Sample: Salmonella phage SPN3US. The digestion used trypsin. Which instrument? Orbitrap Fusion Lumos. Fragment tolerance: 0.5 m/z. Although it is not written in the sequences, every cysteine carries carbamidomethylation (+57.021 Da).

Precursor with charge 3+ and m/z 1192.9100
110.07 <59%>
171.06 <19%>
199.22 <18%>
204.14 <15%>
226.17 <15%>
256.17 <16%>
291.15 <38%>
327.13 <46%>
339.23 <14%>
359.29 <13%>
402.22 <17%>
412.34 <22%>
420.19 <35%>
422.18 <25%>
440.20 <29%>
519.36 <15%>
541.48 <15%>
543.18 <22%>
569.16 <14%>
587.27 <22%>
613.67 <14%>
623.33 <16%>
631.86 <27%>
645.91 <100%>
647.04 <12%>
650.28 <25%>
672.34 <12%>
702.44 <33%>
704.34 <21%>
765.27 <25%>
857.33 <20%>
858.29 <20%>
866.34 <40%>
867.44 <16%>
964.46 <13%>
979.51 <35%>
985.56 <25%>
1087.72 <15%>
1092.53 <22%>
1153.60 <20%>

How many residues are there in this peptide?
34 residues in total.

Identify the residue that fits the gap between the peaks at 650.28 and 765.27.
Gap of 114.99 observed, consistent with residue mass 115.03 for aspartate (D).

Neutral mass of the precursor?
A neutral mass of 3575.708 Da follows from (m/z − 1.00728) × 3.

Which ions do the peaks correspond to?
645.91 (b14++), 110.07 (H immonium), 327.13 (b4+), 866.34 (y8+), 291.15 (y3+), 420.19 (y4+), 979.51 (y9+), 702.44 (b15++), 440.20 (b5+), 650.28 (y6+), 422.18 (b5-H2O+), 985.56 (b11+), 765.27 (y7+), 1092.53 (y10+), 587.27 (b6+), 1153.60 (b13+), 171.06 (a2+), 199.22 (b2+), 402.22 (y4-H2O+), 256.17 (b3+), 867.44 (y8+ isotope), 519.36 (y5+), 204.14 (y2+), 1087.72 (y19++), 569.16 (b6-H2O+), 964.46 (b20-H2O++), 672.34 (a7+)

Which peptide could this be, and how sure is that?
#1 TPGAIM(ox)LGGGNPAHIPAMQDYFQTLLTDMVESGK (confidence 0.99)

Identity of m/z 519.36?
m/z 519.36, ion y5+, the last 5 residues (VESGK), charge 1+.